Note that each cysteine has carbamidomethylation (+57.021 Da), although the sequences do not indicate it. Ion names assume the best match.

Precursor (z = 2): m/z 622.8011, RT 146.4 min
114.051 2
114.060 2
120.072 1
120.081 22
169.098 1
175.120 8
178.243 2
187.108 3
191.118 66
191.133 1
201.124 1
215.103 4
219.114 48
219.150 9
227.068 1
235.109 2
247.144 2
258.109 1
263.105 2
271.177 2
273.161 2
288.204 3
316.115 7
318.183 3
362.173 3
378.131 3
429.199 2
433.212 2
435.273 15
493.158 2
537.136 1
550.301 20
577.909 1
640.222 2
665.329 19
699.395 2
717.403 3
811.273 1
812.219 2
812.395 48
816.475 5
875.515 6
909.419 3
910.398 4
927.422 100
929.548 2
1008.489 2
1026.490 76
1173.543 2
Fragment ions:
175.120  y1 +R
288.204  y2 +I
435.273  y3 +F
550.301  y4 +D
665.329  y5 +D
812.395  y6 +F
927.422  y7 +D
1026.490  y8 +V
219.114  b2 +AF
318.183  b3 +V
433.212  b4 +D
271.177  y2-NH3
909.419  y7-H2O
910.398  y7-NH3
1008.489  y8-H2O
191.118  a2
187.108  int VD-CO
215.103  int VD
219.150  int FV-CO
235.109  int DF-CO
247.144  int FV
263.105  int DF
362.173  int FVD
378.131  int DFD
493.158  int DFDD
120.081  imm F
Proposed peptide: AFVDFDDFIR, probability 0.99
Modifications: none; Molecular formula: C59H81N13O17; Calculated mass: 1243.5873 Da; Precursor error: +0.2 ppm; Share of listed intensity explained: 90%; Bond coverage: 8 of 9; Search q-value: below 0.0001; Protein: Protein phosphatase ppm-1.G (ppm-1.G, P49595); Residues: 94-103; Species: Caenorhabditis elegans; Neutral mass: 1243.588 Da

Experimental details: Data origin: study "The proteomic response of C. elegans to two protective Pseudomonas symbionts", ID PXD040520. Source organism: Caenorhabditis elegans. Sample details: material: whole body; genotype: wild type; treatment: Pseudomonas lurida MYb11; time: 12 h post L4 (young adult); medium: peptone-free medium plates. Protease: trypsin. Fragmentation was carried out by HCD, with Orbitrap Fusion Lumos as the instrument.